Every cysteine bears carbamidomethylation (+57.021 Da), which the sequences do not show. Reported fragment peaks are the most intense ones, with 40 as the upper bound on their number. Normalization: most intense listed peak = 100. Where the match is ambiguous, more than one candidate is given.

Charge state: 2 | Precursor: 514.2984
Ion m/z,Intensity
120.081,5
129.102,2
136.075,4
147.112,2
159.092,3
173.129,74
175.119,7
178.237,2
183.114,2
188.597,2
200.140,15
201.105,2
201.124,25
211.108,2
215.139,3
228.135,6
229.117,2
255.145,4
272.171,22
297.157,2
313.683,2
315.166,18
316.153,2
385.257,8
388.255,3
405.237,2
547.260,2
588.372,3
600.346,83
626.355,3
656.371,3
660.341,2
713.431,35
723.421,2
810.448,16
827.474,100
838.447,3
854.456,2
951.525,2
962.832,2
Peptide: SLNLSQLPR - very high, 99%
Calculated mass: 1026.5822 Da | Mass error: +0.1 ppm | Matched intensity: 88% | Measured neutral mass: 1026.582 Da
Peaks accounted for: 173.129 a2; 175.119 y1; 183.114 b2-H2O; 200.140 int LN-CO; 201.124 b2; 228.135 int LN; 255.145 y2-NH3; 272.171 y2; 297.157 b3-H2O; 315.166 b3; 385.257 y3; 405.237 y7-H2O 2+; 600.346 y5; 713.431 y6; 810.448 y7-NH3; 827.474 y7

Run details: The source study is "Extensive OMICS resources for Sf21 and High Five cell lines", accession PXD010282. The study covers Spodoptera frugiperda and Trichoplusia ni. Recorded for this sample: strain: High Five; material: cells; extract: tryptic peptides, high pH reversed-phase prefractionated; method: MaxQuant Andromeda peak list, HCD FTMS. The digest was prepared with trypsin. Note that fragments of known charge are reported as if singly charged.